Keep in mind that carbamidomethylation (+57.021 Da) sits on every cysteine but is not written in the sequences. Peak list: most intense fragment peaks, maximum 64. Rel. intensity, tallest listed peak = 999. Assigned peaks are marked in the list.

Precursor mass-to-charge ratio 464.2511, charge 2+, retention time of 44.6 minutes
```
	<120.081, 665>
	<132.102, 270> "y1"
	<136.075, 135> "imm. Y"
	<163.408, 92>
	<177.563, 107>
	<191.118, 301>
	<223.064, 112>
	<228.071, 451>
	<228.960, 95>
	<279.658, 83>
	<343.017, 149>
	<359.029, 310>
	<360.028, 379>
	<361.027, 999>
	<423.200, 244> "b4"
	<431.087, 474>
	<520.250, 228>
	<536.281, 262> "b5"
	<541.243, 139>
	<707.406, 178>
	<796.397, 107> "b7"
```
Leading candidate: GLHDIPYL
Est. probability: 0.90
Mass error: +1.6 ppm
Explained intensity: 18%
Backbone bonds with an ion: 3 of 7

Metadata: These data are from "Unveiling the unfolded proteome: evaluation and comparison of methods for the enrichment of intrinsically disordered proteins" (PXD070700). Material from Homo sapiens was analysed. Recorded for this sample: strain: MDA-MB-231; material: cells; health: breast adenocarcinoma; medium: DMEM with 10% fetal bovine serum; extract: perchloric acid extraction (5%). Digestion was done with trypsin. Spectra from Orbitrap Exploris 240, fragmentation method HCD.